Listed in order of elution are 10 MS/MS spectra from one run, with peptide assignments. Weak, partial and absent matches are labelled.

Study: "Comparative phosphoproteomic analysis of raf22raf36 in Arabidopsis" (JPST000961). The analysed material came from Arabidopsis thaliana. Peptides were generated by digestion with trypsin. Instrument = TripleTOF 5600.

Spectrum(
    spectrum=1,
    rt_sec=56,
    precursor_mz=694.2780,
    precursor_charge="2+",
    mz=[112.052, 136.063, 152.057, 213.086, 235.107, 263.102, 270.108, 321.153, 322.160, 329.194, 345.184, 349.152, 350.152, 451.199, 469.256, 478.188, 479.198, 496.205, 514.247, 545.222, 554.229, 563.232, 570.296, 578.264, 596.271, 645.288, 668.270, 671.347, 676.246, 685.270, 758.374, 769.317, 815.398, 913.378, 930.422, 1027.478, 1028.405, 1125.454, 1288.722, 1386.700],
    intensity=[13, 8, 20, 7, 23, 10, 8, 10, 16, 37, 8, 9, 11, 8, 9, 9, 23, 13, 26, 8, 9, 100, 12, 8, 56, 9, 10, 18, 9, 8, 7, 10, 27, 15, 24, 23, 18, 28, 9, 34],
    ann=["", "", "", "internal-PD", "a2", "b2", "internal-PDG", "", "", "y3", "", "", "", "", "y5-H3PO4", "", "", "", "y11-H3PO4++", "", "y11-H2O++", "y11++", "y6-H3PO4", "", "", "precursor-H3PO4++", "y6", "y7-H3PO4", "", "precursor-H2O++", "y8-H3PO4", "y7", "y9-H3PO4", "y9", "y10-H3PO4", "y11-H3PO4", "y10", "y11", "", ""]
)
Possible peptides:
* DFPDGSTTAS(ph)PGR 98%
Molecular formula: C54H83N16O25P
Mass error: -2.8 ppm
Share of listed intensity explained: 62%
Order not fixed by the main ion series: D1-F2, G5-S6, T8-S10, P11-R13

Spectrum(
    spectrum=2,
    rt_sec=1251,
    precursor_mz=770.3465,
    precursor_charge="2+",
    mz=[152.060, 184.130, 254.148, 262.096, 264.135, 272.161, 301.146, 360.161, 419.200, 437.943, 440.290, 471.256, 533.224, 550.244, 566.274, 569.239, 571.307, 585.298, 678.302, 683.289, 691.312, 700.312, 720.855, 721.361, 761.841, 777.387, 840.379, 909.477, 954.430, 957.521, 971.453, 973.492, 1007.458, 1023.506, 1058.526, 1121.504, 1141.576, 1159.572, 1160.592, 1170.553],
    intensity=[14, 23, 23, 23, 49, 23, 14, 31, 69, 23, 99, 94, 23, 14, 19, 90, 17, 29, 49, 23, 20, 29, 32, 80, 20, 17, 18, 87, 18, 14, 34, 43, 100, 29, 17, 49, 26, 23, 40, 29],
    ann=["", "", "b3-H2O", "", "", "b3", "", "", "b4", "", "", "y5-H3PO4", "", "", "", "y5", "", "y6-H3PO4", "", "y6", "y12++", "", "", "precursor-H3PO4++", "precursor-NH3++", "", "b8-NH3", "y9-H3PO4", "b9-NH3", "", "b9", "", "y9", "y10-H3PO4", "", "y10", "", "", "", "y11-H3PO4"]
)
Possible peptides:
* SALM(ox)NPNLNPT(ph)GSK 55%
* SALM(ox)NPNLNPTGS(ph)K 35%

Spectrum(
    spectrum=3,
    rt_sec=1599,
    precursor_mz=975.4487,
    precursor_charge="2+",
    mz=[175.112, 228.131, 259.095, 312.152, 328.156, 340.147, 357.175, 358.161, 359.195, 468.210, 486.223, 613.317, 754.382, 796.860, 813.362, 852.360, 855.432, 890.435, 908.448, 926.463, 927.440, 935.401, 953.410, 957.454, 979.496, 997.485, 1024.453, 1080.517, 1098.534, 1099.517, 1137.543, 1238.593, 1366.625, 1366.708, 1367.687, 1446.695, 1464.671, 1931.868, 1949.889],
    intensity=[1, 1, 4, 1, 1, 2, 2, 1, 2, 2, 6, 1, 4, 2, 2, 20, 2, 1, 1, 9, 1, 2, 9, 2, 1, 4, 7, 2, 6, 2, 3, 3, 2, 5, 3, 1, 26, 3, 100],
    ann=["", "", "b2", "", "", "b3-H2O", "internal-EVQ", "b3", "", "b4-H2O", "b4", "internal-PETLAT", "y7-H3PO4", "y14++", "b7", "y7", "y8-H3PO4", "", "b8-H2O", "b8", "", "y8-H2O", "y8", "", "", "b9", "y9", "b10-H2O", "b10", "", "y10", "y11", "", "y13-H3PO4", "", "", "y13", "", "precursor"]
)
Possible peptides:
* EEVQPETLATPTQS(ph)PSR 65%
* EEVQPETLATPTQSPS(ph)R 20%
* EEVQPETLATPT(ph)QSPSR 10%

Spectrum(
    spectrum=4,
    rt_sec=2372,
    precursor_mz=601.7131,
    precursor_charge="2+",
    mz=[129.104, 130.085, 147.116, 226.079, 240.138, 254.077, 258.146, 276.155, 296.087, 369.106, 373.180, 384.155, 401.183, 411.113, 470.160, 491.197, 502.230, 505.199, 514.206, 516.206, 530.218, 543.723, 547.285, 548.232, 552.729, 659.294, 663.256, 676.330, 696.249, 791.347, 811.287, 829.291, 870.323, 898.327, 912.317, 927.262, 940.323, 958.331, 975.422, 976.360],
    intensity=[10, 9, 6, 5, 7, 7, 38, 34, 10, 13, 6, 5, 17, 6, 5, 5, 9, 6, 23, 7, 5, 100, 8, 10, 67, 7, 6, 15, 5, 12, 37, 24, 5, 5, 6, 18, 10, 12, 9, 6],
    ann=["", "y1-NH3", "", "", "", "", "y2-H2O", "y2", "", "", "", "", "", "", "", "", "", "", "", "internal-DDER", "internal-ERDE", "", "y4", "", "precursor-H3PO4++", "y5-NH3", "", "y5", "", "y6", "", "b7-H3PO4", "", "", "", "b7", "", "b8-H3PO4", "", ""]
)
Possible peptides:
* (ac)-S(ph)SDDERDEK 60%
* (ac)-SS(ph)DDERDEK 40%
Organism: Arabidopsis thaliana

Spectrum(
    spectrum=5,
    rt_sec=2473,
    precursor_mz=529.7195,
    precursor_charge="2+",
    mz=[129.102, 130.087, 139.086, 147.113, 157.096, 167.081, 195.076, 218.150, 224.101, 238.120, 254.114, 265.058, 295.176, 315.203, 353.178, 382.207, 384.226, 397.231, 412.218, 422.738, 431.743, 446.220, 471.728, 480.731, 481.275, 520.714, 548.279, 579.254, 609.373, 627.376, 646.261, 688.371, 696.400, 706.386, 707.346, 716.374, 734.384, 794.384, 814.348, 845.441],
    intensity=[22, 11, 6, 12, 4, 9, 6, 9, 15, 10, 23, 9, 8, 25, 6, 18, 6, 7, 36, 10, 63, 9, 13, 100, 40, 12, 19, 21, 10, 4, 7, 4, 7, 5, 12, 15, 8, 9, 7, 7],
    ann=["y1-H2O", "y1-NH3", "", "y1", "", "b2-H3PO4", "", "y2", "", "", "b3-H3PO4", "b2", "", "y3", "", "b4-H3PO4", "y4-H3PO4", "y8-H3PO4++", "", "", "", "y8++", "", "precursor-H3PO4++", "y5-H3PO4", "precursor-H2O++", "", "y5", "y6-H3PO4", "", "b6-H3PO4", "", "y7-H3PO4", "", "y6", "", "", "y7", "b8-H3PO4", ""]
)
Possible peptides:
* S(ph)PSKPS(ph)PAK 99%
Molecular formula: C39H69N11O19P2
Mass error: -0.2 ppm
Share of listed intensity explained: 61%
Order not fixed by the main ion series: P5-S6

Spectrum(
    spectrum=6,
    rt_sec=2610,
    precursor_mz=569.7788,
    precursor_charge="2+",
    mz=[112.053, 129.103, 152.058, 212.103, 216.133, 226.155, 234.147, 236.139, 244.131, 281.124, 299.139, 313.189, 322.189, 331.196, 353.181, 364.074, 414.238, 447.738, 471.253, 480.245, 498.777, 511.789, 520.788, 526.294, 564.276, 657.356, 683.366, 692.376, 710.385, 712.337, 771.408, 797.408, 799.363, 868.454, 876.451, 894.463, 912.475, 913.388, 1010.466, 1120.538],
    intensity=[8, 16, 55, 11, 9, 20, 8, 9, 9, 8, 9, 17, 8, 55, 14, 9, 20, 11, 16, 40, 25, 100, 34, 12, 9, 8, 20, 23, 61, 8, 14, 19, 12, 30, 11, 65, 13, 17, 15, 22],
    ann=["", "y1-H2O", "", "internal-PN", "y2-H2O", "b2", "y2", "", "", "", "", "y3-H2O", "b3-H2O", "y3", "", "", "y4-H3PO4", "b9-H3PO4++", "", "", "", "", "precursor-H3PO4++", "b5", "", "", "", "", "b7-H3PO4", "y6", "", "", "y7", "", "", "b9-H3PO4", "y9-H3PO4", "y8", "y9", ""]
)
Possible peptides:
* KPNSVTT(ph)PSK 95%
Molecular formula: C45H80N13O19P
Mass error: -0.1 ppm
Share of listed intensity explained: 47%
Order not fixed by the main ion series: T6-T7, S9-K10

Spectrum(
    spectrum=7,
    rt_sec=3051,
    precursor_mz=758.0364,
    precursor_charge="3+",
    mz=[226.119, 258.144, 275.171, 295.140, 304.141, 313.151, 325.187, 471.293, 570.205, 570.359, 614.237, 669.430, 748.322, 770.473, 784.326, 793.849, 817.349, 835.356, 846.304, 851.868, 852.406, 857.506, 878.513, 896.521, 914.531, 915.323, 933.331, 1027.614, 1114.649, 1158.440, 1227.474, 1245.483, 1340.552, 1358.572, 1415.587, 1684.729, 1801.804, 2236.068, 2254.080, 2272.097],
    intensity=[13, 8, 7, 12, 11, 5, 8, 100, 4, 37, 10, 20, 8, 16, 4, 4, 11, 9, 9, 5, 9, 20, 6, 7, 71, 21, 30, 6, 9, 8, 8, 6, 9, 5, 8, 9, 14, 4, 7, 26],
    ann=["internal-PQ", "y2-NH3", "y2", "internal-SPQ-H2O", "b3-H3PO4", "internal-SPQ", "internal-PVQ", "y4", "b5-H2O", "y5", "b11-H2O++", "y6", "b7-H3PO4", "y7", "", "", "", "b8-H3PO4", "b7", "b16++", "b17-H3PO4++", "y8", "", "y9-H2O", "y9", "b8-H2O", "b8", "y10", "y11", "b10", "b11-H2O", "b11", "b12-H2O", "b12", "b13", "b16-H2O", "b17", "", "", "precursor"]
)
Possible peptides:
* S(ph)PHSVEESPQSLGSTVVPVQK 70%
* SPHS(ph)VEESPQSLGSTVVPVQK 30%

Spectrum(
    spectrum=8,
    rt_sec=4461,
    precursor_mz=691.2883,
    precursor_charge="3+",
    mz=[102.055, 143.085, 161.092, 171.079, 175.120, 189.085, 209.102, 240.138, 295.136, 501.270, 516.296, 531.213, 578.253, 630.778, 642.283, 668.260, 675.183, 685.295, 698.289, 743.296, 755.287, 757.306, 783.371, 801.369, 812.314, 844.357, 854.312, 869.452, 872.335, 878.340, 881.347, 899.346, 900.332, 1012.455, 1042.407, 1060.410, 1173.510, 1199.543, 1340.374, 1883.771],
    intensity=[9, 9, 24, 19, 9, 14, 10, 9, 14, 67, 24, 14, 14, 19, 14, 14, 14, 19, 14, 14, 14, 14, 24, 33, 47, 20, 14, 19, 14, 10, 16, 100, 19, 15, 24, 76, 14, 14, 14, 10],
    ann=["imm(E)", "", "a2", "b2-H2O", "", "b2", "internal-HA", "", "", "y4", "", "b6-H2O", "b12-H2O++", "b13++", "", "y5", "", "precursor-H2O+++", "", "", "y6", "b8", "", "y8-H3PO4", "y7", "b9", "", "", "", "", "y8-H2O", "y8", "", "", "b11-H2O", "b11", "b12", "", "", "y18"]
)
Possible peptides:
* STEGSSHASSEISGSS(ph)PQEK 75%
* STEGSSHASSEISGS(ph)SPQEK 15%

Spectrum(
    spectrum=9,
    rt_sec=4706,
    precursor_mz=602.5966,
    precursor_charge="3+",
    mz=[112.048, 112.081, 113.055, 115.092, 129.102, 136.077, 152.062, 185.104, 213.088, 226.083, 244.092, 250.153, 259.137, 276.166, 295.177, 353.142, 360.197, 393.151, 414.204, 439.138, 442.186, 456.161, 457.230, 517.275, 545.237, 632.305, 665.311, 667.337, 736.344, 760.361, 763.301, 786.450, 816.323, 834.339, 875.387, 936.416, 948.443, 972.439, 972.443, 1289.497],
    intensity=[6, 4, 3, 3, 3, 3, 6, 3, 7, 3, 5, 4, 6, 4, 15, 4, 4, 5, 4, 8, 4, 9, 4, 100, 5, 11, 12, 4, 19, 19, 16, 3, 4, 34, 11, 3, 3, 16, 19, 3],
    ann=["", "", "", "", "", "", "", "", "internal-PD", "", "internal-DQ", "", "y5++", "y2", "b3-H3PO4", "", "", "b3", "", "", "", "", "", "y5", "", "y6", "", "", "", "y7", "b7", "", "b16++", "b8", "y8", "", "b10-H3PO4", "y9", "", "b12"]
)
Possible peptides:
* S(ph)PKPGSEAPDQDPGSTR 98%
Molecular formula: C70H113N22O32P
Mass error: +2.8 ppm
Share of listed intensity explained: 64%
Order not fixed by the main ion series: S1-K3, P4-E7, P13-S15

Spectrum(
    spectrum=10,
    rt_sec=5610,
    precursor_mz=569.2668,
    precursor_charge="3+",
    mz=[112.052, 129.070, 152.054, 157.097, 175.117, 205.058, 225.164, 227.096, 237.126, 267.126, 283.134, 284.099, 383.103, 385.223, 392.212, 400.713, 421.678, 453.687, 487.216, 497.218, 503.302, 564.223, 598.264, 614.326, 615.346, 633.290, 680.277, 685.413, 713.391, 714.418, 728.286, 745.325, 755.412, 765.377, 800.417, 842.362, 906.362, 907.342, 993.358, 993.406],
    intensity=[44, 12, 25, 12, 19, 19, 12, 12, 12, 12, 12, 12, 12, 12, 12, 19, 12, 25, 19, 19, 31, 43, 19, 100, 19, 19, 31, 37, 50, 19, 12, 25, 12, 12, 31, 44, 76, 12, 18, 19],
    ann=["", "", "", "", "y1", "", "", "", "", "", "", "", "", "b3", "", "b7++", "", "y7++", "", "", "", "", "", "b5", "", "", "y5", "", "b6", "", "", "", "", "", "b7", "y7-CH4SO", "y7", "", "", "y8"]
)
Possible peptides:
* RIDTQVSPEEM(ox)NDR 90%
Molecular formula: C67H112N22O28S
Mass error: +2.8 ppm
Share of listed intensity explained: 44%
Order not fixed by the main ion series: R1-D3, T4-Q5, P8-E9, E10-D13